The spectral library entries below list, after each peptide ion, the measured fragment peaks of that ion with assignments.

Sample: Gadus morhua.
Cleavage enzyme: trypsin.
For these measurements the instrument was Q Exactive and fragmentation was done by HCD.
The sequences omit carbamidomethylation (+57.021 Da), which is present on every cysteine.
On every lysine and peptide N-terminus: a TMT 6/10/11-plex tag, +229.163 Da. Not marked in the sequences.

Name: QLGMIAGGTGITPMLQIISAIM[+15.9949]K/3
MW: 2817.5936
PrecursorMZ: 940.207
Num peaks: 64
120.08 406
125.22 201
125.24 173
125.25 328
125.25 135
125.26 161
125.27 143
125.28 190
125.28 240
125.29 152
125.30 255
125.32 138
136.08 149
153.10 168
201.11 331 int. PM-CO
215.14 145 int. IT
226.12 133
229.10 573 int. PM
230.17 999 whole tag
242.15 357 int. LQ
248.18 321
272.16 151 int. TGI
342.18 268 int. PML
358.23 300 b1
359.21 152
376.28 787 y1
422.75 138
447.31 148
459.31 532 y2-CH4SO
470.24 575 int. PMLQ
471.31 296 b2
500.90 135
501.21 149
523.31 529 y2
528.33 283 b3
549.30 254
572.40 453 y3-CH4SO
583.33 145 int. PMLQI
584.37 198
631.38 162 a4
636.40 326 y3
643.43 317 y4-CH4SO
659.37 805 b4
665.37 164
665.88 196
707.43 274 y4
730.47 779 y5-CH4SO
772.46 933 b5
794.46 595 y5
843.49 567 b6
843.55 492 y6-CH4SO
900.52 355 b7
907.55 439 y6
956.63 229 y7-CH4SO
957.54 305 b8
1058.59 252 b9
1084.69 185 y8-CH4SO
1115.61 550 b10
1228.69 410 b11
1229.69 436 b11 13C
1329.74 630 b12
1330.74 670 b12 13C
1426.87 150
2004.23 209
P(correct): 99%

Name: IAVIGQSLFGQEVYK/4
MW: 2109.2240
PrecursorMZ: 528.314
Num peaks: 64
120.08 320 imm(F)
125.23 23
125.24 60
125.26 29
125.28 57
125.30 27
136.08 198 imm(Y)
169.06 46
173.13 50 int. SL-CO
183.10 36
183.11 23 int. SL-H2O
186.09 156 int. GQ
198.09 28
198.16 43
201.12 50 int. SL
205.10 43 int. FG
222.12 44
230.17 188 whole tag
233.16 40
241.08 48
248.18 44
255.11 71
256.09 23
258.11 47 int. QE
265.18 29
266.19 33
270.17 31 y2^2
281.08 24
298.10 47
315.13 54 int. GQE
315.26 39 a1
333.16 69 int. FGQ
343.25 104 b1
376.28 517 y1
386.30 29 a2
414.29 360 b2
440.78 110
449.78 39
462.20 31 int. FGQE
476.24 47
477.32 180
483.32 52
485.36 89 a3
497.32 31
513.36 836 b3
538.34 40
539.34 999 y2
589.32 159
590.41 61
598.45 23 a4
626.44 351 b4
638.41 161 y3
683.47 127 b5
700.49 26
720.36 85
737.47 36
767.45 96 y4
811.52 92 b6
848.42 88
880.55 134 b7-H2O
898.56 131 b7
952.53 49 y6
993.63 41 b8-H2O
1011.64 55 b8
P(correct): 99%

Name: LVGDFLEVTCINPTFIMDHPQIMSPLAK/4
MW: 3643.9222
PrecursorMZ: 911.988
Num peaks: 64
110.07 77 imm(H)
119.08 62
120.08 195 imm(F)
125.24 59
125.28 69
133.04 128 imm(C(cam))
183.11 63 int. VT-H2O
197.35 75
201.12 71 int. VT
212.10 69 int. NP
226.12 88 int. PQ
230.17 225 whole tag
243.13 83 int. LE
246.13 101
248.18 52
262.09 115 int. TC
294.14 59
295.14 45
312.16 49
328.17 47 int. PTF-H2O
339.20 58 int. PQI
343.25 146 b1
346.18 65 int. PTF
376.28 304 y1
388.16 48 int. CIN
437.77 151
442.32 115 b2
447.31 226 y2
459.26 46 int. PTFI
473.33 73
502.29 145
560.40 51 y3
593.34 51
602.34 80
614.37 580 b4
657.45 458 y4
666.89 78 y10-H2O^2
675.89 67 y10^2
705.33 71 int. PTFIMD
744.48 290 y5
761.44 974 b5
798.93 45 y12^2
813.44 295
814.39 66
842.39 129
846.53 56 a6
855.47 54 y13^2
874.52 551 b6
884.52 234
929.00 51 y14^2
956.43 45
975.57 82 a7
988.61 101 y7
1003.57 999 b7
1019.05 46 y16-H2O^2
1028.05 269 y16^2
1085.07 100 y17^2
1102.64 189 b8
1185.67 106 b9-H2O
1203.68 68 b9
1213.72 567 y9
1272.70 54
1350.78 78 y10
1596.84 48 y12
P(correct): 99%

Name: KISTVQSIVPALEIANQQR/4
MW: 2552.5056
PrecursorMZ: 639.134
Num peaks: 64
110.07 280
120.08 182
125.22 50
125.24 97
125.28 62
136.08 89
141.10 146 int. PA-CO
158.09 49 y1-NH3
169.10 246 int. PA
175.12 245 y1
183.15 55
215.14 52 int. LE-CO
230.17 394 whole tag
243.13 58 int. LE
248.18 710
282.18 113 int. PAL
315.26 65
329.24 45
343.25 193
376.27 250
411.22 131 int. PALE
442.32 47
444.80 130 b4^2
473.33 80
477.32 70
480.33 74
490.32 49
494.33 222 b5^2
497.33 78
502.85 46
541.39 78
544.36 94
545.28 172 y4
558.36 537 b6^2
587.88 78
592.37 46
592.87 574 b7-H2O^2
601.38 79
601.88 999 b7^2
616.31 378 y5
618.08 48
628.37 257
635.42 48
644.42 151
649.41 251 b8-H2O^2
658.42 310 b8^2
667.43 59
686.86 186
707.95 281 b9^2
729.40 274 y6
737.38 120
741.45 219
744.43 99
794.90 70
851.44 77
854.54 56
858.44 230 y7
971.52 140 y8
987.66 50 b5
1042.56 84 y9
1119.65 55
1122.66 52
1139.61 332 y10
1202.75 53 b7
P(correct): 99%

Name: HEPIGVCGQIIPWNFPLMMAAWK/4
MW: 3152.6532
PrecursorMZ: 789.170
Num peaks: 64
120.08 847 imm(F)
125.24 134
125.28 95
136.08 245
159.09 349 imm(W)
183.15 387 int. PI-CO
197.41 118
211.14 371 int. PI
230.17 546 whole tag
248.18 241
256.14 122 int. PW-CO
284.14 212 int. PW
342.18 87 int. PLM
346.12 156 int. CGQ
367.23 93 b1
374.21 136
376.28 999 y1
382.22 129 b5^2
398.18 451 int. PWN
447.31 181
463.31 309
496.27 259 b2
511.77 136 b7^2
517.26 96
519.35 108
541.30 141
545.25 272 int. PWNF
548.79 242
550.34 493
560.40 97
562.36 732 y2
579.30 283
590.31 107
604.31 485 b9^2
631.43 192
633.39 508 y3
636.32 173
660.85 297 b10^2
670.39 85
670.89 85
704.43 330 y4
706.41 156 b4
717.39 154 b11^2
736.42 600
744.43 108
748.11 139
755.39 134 int. PWNFPL
763.43 208 b5
783.39 437
835.47 201 y5
862.50 297 b6
896.47 191
945.49 106
966.51 98 y6
990.02 91
998.55 143
1010.51 486
1037.69 212
1129.59 92
1157.58 326
1176.65 164 y8
1207.61 176 b9
1320.69 161 b10
1433.78 368 b11
P(correct): 99%